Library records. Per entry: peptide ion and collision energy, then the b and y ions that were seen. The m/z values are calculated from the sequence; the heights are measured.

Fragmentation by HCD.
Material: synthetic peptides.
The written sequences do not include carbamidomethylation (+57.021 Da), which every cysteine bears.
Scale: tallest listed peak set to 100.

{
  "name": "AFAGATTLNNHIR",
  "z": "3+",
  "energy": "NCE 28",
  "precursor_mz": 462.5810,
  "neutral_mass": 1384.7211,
  "mz": [584.3151, 219.1128, 548.7965, 653.3478, 484.7672, 766.4318, 867.4796, 434.2434, 520.2858, 175.1190, 539.3049, 288.2030, 968.5272, 425.2619, 383.7196, 290.1499, 657.8493, 327.1775, 347.1714, 1096.5858, 1039.5643, 418.2085, 270.1561, 213.1346, 620.3038, 519.2562],
  "h": [100.0, 76.4, 72.1, 58.1, 49.9, 40.6, 38.4, 26.8, 23.3, 20.4, 20.2, 16.3, 15.3, 14.1, 11.2, 9.3, 3.7, 3.1, 2.6, 2.2, 1.9, 1.1, 0.5, 0.5, 0.4, 0.3],
  "annotation": ["y11^2+", "b2", "y10^2+", "y5", "y8^2+", "y6", "y7", "y7^2+", "y9^2+", "y1", "y4", "y2", "y8", "y3", "y6^2+", "b3", "y12^2+", "y5^2+", "b4", "y10", "y9", "b5", "y4^2+", "y3^2+", "b7", "b6"]
}

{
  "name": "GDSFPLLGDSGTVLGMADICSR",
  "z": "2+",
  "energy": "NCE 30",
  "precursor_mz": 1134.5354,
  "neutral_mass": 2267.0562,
  "mz": [1538.6937, 931.4609, 909.3917, 1022.4758, 535.2657, 1651.7778, 1366.6454, 1279.6133, 721.3298, 1481.6722, 1861.9147, 422.1816, 175.1190, 1121.5442, 260.0877, 650.2927, 852.3702, 1222.5918, 730.3770, 617.2930, 1004.9952],
  "h": [100.0, 86.0, 57.7, 50.2, 36.2, 31.6, 31.5, 18.7, 18.6, 16.9, 16.4, 16.0, 14.8, 12.8, 12.5, 10.4, 10.0, 9.3, 9.3, 8.2, 7.2],
  "annotation": ["y15", "y18^2+", "y8", "y9", "y4", "y16", "y13", "y12", "y6", "y14", "y18", "y3", "y1", "y10", "b3", "y5", "y7", "y11", "b7", "b6", "y19^2+"]
}

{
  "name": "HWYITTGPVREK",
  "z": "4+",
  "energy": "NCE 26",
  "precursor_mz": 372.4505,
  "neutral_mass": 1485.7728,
  "mz": [487.2088, 393.7271, 685.3992, 343.2032, 324.1455, 444.2509, 314.6925, 628.3777, 147.1128, 531.3250, 786.4468, 600.2929],
  "h": [100.0, 84.8, 72.0, 65.3, 62.6, 62.1, 53.5, 49.3, 19.4, 16.8, 16.5, 15.7],
  "annotation": ["b3", "y7^2+", "y6", "y6^2+", "b2", "y8^2+", "y5^2+", "y5", "y1", "y4", "y7", "b4"]
}

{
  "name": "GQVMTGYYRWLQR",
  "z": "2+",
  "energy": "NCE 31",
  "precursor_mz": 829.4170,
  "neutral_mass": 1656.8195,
  "mz": [186.0873, 175.1190, 285.1557, 1483.7151, 602.3409, 1355.6565, 1056.4932, 736.8770, 687.3428, 1373.6783, 1141.5901, 303.1775, 416.2616, 571.2987, 416.1962, 517.2439],
  "h": [100.0, 77.5, 64.4, 37.5, 17.9, 11.8, 11.3, 9.0, 8.9, 8.3, 8.1, 7.5, 6.4, 6.2, 6.0, 5.4],
  "annotation": ["b2", "y1", "b3", "b12", "y4", "b11", "b9", "y11^2+", "y10^2+", "y10", "y8", "y2", "y3", "y8^2+", "b4", "b5"]
}